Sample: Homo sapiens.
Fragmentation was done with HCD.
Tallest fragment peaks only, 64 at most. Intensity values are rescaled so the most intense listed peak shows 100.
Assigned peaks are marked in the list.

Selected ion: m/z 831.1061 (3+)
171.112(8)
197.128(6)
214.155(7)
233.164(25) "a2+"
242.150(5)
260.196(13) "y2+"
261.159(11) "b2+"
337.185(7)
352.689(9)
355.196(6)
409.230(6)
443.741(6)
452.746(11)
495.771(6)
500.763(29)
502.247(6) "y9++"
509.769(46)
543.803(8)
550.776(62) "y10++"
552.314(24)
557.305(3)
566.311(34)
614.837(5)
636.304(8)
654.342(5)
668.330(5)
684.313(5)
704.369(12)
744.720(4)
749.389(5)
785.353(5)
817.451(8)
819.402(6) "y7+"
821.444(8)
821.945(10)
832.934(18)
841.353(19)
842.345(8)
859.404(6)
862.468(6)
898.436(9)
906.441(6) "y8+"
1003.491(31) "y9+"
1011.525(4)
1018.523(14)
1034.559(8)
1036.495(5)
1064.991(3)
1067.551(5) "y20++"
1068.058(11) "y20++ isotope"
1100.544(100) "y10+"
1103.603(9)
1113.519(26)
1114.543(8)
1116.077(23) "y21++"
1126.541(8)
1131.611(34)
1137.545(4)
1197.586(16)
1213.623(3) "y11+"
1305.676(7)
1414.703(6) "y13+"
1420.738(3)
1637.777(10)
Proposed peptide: IFPPSATLHLSNIPPSVSEEDLK (probable, 90%)
Elemental formula: C113H179N27O36 | Monoisotopic mass: 2490.3006 Da | Intensity explained: 37% | Bonds covered: 9 of 22 | Protein: Polypyrimidine tract-binding protein 1 (PTBP1, P26599) | Protein's organism: Homo sapiens | Neutral mass: 2490.296 Da